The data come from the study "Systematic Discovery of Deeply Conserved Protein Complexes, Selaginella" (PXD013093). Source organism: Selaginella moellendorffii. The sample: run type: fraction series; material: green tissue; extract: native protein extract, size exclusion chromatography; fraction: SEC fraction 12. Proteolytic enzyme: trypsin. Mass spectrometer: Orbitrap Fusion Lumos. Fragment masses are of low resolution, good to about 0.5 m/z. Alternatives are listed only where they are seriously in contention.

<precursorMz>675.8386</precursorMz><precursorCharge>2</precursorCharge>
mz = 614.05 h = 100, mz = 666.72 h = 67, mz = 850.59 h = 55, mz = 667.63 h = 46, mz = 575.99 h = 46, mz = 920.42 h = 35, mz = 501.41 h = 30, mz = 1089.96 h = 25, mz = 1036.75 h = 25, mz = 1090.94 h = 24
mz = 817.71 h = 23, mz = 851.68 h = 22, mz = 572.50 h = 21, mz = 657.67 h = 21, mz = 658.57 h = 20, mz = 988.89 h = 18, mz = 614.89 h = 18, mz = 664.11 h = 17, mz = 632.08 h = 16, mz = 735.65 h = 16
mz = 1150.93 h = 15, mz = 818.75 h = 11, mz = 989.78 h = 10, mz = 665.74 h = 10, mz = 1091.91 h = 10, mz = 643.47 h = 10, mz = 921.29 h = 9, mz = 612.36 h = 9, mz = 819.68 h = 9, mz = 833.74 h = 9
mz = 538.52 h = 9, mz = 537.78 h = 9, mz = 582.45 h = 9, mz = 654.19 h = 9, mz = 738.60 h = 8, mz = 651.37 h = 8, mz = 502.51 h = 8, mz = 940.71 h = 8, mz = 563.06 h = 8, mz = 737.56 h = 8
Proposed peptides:
1) SLNWDYAPLGSK - 99%
Monoisotopic mass: 1349.6616 Da
Explained intensity: 36%
Cleavages seen: 5 of 11
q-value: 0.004
Protein match: Uncharacterized protein (SELMODRAFT_233415, D8S8T4)
Organism: Selaginella moellendorffii
Measured neutral mass: 1349.663 Da
Order taken from the database: S1-L2, A7-K12
Annotation:
572.50 y6
735.65 y7 +Y
850.59 y8 +D
1036.75 y9 +W
1150.93 y10 +N
575.99 y10(2+)
501.41 y5 or b4
666.72 p-H2O(2+)
851.68 y8 13C